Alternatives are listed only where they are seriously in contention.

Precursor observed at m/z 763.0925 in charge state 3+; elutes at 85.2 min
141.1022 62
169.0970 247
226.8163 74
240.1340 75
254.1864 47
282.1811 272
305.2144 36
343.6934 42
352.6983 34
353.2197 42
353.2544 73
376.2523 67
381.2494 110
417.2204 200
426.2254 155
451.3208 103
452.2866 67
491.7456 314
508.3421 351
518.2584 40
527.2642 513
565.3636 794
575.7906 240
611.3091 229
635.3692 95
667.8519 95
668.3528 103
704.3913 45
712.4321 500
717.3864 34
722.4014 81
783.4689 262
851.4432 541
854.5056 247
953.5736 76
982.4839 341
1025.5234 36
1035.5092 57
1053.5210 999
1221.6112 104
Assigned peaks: 451.3208 is y1 +K(tmtpro) | 508.3421 is y2 +G | 565.3636 is y3 +G | 712.4321 is y4 +F | 783.4689 is y5 +A | 854.5056 is y6 +A | 953.5736 is y7 +V | 376.2523 is b1 +(tmtpro)-A | 635.3692 is b4 +TGT | 722.4014 is b5 +S | 851.4432 is b6 +E | 982.4839 is b7 +M | 1053.5210 is b8 +A | 1221.6112 is b10 +PA | 704.3913 is b5-H2O | 1035.5092 is b8-H2O | 1025.5234 is a8 | 141.1022 is internal-AP-CO | 169.0970 is internal-AP | 240.1340 is internal-APA | 282.1811 is internal-PAL | 353.2197 is internal-APAL | 381.2494 is internal-PALV | 452.2866 is internal-PALVA | 305.2144 is tag ion
Top candidate: (tmtpro)-ATGTSEMAPALVAAFGGK(tmtpro) (prob. 0.99)
Modified residues: a TMTpro tag on the N-terminus and a TMTpro tag on K18
Intensity explained: 72%
Cleavages seen: 14 of 17
Measured neutral mass: 2286.256 Da
Order not shown by the fragments: T2-T4, P9-A10

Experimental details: Proteolysis: trypsin. Instrument | Orbitrap Fusion Lumos.